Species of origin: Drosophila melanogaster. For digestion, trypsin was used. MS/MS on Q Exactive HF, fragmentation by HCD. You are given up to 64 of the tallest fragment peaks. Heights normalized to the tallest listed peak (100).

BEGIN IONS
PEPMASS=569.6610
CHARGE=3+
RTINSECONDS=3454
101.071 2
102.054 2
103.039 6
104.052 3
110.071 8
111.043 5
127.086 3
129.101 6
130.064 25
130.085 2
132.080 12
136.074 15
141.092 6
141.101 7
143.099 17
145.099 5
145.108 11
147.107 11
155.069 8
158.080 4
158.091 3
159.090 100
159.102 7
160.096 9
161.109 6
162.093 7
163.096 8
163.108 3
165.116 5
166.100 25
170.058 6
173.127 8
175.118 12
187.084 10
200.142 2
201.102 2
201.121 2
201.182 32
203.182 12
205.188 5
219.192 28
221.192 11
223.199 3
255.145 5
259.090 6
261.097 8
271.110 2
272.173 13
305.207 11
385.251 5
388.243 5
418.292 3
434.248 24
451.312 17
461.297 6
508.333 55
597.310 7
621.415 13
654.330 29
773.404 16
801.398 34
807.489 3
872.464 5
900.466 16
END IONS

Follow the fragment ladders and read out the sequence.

The precursor appears at m/z 569.6610 with charge 3+; its neutral mass is 1705.961 Da.

With water plus a proton (19.018) as the starting point, the y ladder from the C-terminus reads:
y1 451.312: +432.294 = K(+304.21)
y2 508.333: +57.021 = G
y3 621.415: +113.082 = L/I
y4 807.489: +186.074 = W
Last y ion to MH+: 899.48 = a gap, left open

The b ladder begins at 1.007 (a proton) and is read from the N-terminus:
b1 434.248: +433.241 = E with the terminal +304.21
b2 597.310: +163.062 = Y
b3 654.330: +57.020 = G
b4 801.398: +147.068 = F
b5 900.466: +99.068 = V

So the match is [+304.2054]-EYGFVWIGK[+304.2054], and its mass works out to 1705.965 Da. The ladders do not distinguish L from I.

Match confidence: very strong
Marked peaks: 159.090 = Imm-W | 508.333 = y2 | 801.398 = b4 | 654.330 = b3 | 434.248 = b1 | 451.312 = y1 | 900.466 = b5 | 773.404 = a4 | 136.074 = Imm-Y | 621.415 = y3 | 305.207 = intact tag | 160.096 = Imm-W iso1 | 597.310 = b2 | 872.464 = a5 | 807.489 = y4 | 102.054 = Imm-E